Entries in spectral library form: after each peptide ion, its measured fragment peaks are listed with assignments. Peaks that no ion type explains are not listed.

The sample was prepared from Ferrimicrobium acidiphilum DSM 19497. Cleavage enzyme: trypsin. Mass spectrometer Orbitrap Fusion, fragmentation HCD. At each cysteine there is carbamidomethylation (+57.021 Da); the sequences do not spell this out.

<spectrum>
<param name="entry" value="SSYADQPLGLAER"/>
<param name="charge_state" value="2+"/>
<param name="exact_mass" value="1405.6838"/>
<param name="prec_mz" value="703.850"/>
<masses>136.0748 147.0761 175.0715 175.1183 187.0705 207.1121 235.1070 244.0921 304.1612 315.1296 320.1233 322.1374 338.1342 350.1346 375.1985 378.2239 381.1768 391.1609 409.1721 433.2517 478.1957 488.2818 506.1915 524.1987 545.3047 634.2509 652.2612 658.3885 737.4304 738.4200 755.4413 865.4899 866.4766 883.5011 981.5074 998.5281 1052.5385 1069.5651 1232.6323 1233.6252</masses>
<heights>33 3 3 4 1 5 5 2 3 2 22 1 11 7 9 3 2 2 6 2 4 4 3 7 17 4 2 5 2 2 100 2 12 24 4 33 3 28 4 5</heights>
<assignment>"immonium Y" "a2" "b2" "y1" "internal AD" "internal YA-CO" "internal YA" "internal DQ" "y2" "internal ADQ" "b3-H2O" "internal SYA" "b3" "internal YAD" "y3" "y7++" "a4" "b4-H2O" "b4" "y8-H2O++" "internal YADQ" "y4" "b5-H2O" "b5" "y5" "b6-H2O" "b6" "y6" "y7-H2O" "y7-NH3" "y7" "y8-H2O" "y8-NH3" "y8" "y9-NH3" "y9" "y10-NH3" "y10" "y11" "y11 13C"</assignment>
</spectrum>
Certainty: near certain

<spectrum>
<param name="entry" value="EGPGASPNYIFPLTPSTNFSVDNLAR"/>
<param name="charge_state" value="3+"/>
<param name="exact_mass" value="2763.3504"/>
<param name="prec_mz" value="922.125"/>
<masses>175.1197 183.1487 211.1444 294.1793 312.1926 323.1329 375.1673 400.1803 412.1834 459.2639 473.2835 481.2071 488.2499 499.2105 588.3143 635.3235 651.8305 652.3235 660.8342 687.3802 711.3563 774.4123 807.4122 807.9162 816.4280 855.3647 873.3760 889.9566 946.4920 968.4456 986.4608 1035.5239 1115.5162 1118.5476 1133.5325 1136.5780 1223.6117 1302.6476 1303.6506 1320.6564 1343.6754 1421.7046 1426.7203 1427.6903 1444.7040 1614.8265 1631.8365</masses>
<heights>3 4 7 4 15 4 5 4 3 5 8 5 5 3 9 7 5 6 56 8 10 31 5 6 21 10 10 9 4 10 20 15 12 3 42 13 8 4 6 100 8 12 7 5 15 4 11</heights>
<assignment>"y1" "internal PL-CO" "internal PL" "internal PLT-H2O" "internal PLT" "b4-H2O" "internal PNY" "internal PSTN" "b5" "internal FPLT" "y4" "b6-H2O" "internal PNYI" "b6" "y5" "internal PNYIF" "y12-H2O++" "y12-NH3++" "y12++" "y6" "y13++" "y7" "y15-H2O++" "y15-NH3++" "y15++" "b9-H2O" "b9" "y16++" "y17++" "b10-H2O" "b10" "y9" "b11-H2O" "y10-H2O" "b11" "y10" "y11" "y12-H2O" "y12-NH3" "y12" "b13" "y13" "b14-H2O" "b14-NH3" "b14" "y15-NH3" "y15"</assignment>
</spectrum>
Certainty: near certain

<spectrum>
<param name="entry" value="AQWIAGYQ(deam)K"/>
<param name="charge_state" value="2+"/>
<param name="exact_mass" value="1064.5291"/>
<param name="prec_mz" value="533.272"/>
<masses>129.1023 136.0758 147.1129 159.0916 172.1083 183.0764 200.1030 221.0905 258.1452 272.1764 276.1562 292.1288 293.1136 300.1706 350.1368 369.1557 371.2078 386.1828 405.2118 421.1721 425.2115 428.2302 439.2193 482.2415 496.2414 567.2785 680.3619 849.4227 866.4407 977.4720</masses>
<heights>3 4 4 13 4 28 43 1 3 9 7 2 1 3 1 1 2 8 1 3 4 2 5 1 21 47 37 1 100 13</heights>
<assignment>"y1-H2O" "immonium Y" "y1" "immonium W" "a2" "b2-NH3" "b2" "internal GY" "y2-H2O" "internal WI-CO" "y2" "internal AGY" "internal YQ(deam)" "internal WI" "internal GYQ(deam)" "b3-NH3" "internal WIA" "b3" "internal IAGY" "internal AGYQ(deam)" "y7-NH3++" "internal QWI" "y3" "b4-NH3" "y4" "y5" "y6" "y7-NH3" "y7" "y8-NH3"</assignment>
</spectrum>
Certainty: near certain

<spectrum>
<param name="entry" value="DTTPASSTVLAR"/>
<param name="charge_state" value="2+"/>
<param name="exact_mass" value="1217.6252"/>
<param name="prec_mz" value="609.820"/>
<masses>141.1021 169.0970 175.1185 189.0869 199.0713 217.0819 246.1561 252.1344 256.1288 270.1454 300.1194 318.1293 359.2408 442.2547 451.2600 458.3092 492.7790 501.7841 559.3585 646.3906 733.4225 804.4597 883.5060 884.4897 901.5120 1002.5604</masses>
<heights>3 6 2 3 10 4 2 3 2 1 25 1 3 9 84 2 29 21 4 10 32 18 1 1 100 7</heights>
<assignment>"internal PA-CO" "internal PA" "y1" "a2" "b2-H2O" "b2" "y2" "internal TPA-H2O" "internal PAS" "internal TPA" "b3-H2O" "b3" "y3" "y9-H2O++" "y9++" "y4" "y10-H2O++" "y10++" "y5" "y6" "y7" "y8" "y9-H2O" "y9-NH3" "y9" "y10"</assignment>
</spectrum>
Certainty: near certain

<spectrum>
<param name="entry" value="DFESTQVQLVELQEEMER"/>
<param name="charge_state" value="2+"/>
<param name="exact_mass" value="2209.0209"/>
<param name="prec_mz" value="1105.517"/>
<masses>175.1189 235.1080 263.1032 277.1191 304.1611 317.1460 392.1470 416.2141 435.2029 461.1662 479.1765 562.2165 564.2472 690.2774 693.2926 708.2875 789.3477 803.3436 807.3580 821.3497 934.4331 1030.4911 1031.4781 1045.4752 1046.4573 1048.4991 1063.4768 1097.0121 1130.5514 1147.5720 1162.5443 1258.6006 1275.6294 1385.6859 1386.6667 1403.6869 1502.7568 1613.7820 1630.8091 1731.8534 1818.9025</masses>
<heights>4 9 11 5 3 3 13 3 9 6 8 14 10 12 17 16 10 3 32 28 37 7 5 6 3 22 97 3 4 12 70 4 54 8 19 100 55 6 21 9 7</heights>
<assignment>"y1" "a2" "b2" "internal FE" "y2" "internal STQ" "b3" "internal STQV" "y3" "b4-H2O" "b4" "b5-H2O" "y4" "b6-H2O" "y5" "b6" "b7-H2O" "y6-H2O" "b7" "y6" "y7" "b9-H2O" "b9-NH3" "y8-H2O" "y8-NH3" "b9" "y8" "precursor-NH3++" "b10-NH3" "b10" "y9" "b11-H2O" "y10" "y11-H2O" "y11-NH3" "y11" "y12" "y13-NH3" "y13" "y14" "y15"</assignment>
</spectrum>
Certainty: near certain